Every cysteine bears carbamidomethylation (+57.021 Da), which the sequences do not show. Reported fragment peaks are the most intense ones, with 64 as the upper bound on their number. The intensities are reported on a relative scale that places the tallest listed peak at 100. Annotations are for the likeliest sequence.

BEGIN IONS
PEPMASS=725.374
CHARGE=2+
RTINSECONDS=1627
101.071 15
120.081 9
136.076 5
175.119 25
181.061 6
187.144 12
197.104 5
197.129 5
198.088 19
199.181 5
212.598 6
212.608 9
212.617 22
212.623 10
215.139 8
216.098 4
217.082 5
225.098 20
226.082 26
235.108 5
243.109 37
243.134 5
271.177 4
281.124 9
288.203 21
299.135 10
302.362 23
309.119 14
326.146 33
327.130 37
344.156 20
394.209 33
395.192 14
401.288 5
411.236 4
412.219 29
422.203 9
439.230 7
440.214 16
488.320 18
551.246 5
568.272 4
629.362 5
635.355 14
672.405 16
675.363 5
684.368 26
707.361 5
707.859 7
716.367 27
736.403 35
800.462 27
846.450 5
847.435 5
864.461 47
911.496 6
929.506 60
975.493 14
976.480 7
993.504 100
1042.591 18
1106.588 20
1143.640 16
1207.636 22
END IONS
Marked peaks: y1 at 175.119 | y2 at 288.203 | y3 at 401.288 | y4 at 488.320 | y5 at 635.355 | y6 at 736.403 | y7 at 864.461 | y8 at 993.504 | y9 at 1106.588 | y10 at 1207.636 | b2 at 243.109 | b3 at 344.156 | y2-NH3 at 271.177 | y6-CH4SO at 672.405 | y7-CH4SO at 800.462 | y7-H2O at 846.450 | y7-NH3 at 847.435 | y8-CH4SO at 929.506 | y8-H2O at 975.493 | y8-NH3 at 976.480 | y9-CH4SO at 1042.591 | y10-CH4SO at 1143.640 | b2-H2O at 225.098 | b2-NH3 at 226.082 | b3-H2O at 326.146 | b3-NH3 at 327.130 | b4-H2O at 439.230 | b4-NH3 at 440.214 | b5-H2O at 568.272 | a1 at 101.071 | precursor-H2O(2+) at 716.367 | TI-CO internal at 187.144 | TI-H2O internal at 197.129 | NT-H2O internal at 198.088 | TI internal at 215.139 | NT internal at 216.098 | IE internal at 243.134
Top hit: QNTIEQTM(+15.99)SILR (confidence 0.99)
Modified residues: oxidation on M8
Formula: C59H104N18O22S
Monoisotopic mass: 1448.7293 Da
Intensity explained: 73%
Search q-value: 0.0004
Taxon: Legionella pneumophila
Measured neutral mass: 1448.733 Da

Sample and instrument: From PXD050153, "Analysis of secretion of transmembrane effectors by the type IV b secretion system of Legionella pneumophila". Source species: Legionella pneumophila. The proteins had been digested by trypsin. For these measurements the instrument was Q Exactive and fragmentation was done by HCD.